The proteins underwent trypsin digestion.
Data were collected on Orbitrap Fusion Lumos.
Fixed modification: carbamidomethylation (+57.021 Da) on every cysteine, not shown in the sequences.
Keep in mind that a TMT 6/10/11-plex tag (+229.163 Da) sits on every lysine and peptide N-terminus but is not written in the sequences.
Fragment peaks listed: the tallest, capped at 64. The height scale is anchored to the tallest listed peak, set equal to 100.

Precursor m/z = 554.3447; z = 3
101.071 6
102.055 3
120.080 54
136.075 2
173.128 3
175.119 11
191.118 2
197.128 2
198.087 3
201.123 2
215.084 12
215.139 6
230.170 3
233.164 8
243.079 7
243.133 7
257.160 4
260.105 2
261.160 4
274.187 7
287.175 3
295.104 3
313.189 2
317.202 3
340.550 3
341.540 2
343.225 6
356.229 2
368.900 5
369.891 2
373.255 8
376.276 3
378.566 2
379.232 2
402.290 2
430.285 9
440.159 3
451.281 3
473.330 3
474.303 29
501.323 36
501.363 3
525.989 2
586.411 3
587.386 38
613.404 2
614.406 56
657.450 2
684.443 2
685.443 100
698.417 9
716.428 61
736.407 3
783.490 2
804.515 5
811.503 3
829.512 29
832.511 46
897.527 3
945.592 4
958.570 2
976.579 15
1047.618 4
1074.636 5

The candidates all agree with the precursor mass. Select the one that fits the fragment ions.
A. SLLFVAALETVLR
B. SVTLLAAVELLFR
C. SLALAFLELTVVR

Candidate C. Looking at matched b and y ions, we get 3 for A, 2 for B and 17 for C.

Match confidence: high, 99%
Explained peaks: b5 (685.443), y6 (716.428), b4 (614.406), immonium F (120.080), b6 (832.511), y5 (587.386), b3 (501.323), y4 (474.303), y7 (829.512), y8 (976.579), y1 (175.119), y6-H2O (698.417), b2 (430.285), y3 (373.255), internal FL-CO (233.164), y2 (274.187), internal LE (243.133), internal LT (215.139), b8 (1074.636), a6 (804.515), y9 (1047.618), y2-NH3 (257.160), internal FL (261.160), b7 (945.592), cleaved tag (230.170), a3 (473.330), b1 (317.202), a4 (586.411), y7-H2O (811.503), internal TV-CO (173.128), immonium E (102.055), a2 (402.290), a5 (657.450), y3-NH3 (356.229), y8-H2O (958.570), internal LT-H2O (197.128), internal TV (201.123)